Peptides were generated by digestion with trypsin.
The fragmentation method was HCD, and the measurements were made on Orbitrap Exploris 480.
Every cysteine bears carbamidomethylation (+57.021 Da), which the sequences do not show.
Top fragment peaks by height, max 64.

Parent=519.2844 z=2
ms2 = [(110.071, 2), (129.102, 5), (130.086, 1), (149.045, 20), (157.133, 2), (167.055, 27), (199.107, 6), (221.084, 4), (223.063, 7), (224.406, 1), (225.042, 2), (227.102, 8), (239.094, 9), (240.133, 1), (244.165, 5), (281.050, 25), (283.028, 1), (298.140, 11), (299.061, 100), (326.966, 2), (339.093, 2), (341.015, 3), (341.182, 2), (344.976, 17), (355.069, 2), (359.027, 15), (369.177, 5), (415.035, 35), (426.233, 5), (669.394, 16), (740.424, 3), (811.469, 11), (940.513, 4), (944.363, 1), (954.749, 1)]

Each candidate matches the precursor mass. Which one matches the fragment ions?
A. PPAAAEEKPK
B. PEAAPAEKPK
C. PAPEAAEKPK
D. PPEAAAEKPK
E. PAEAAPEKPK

B = PEAAPAEKPK. The b and y ion matches total 2 for A, 8 for B, 2 for C, 2 for D and 6 for E.

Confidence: 99%
Ion assignments:
y1-H2O 129.102
y1-NH3 130.086
a2 199.107
b2 227.102
y2 244.165
b3 298.140
a4 341.182
b4 369.177
y6 669.394
y7 740.424
y8 811.469
y9 940.513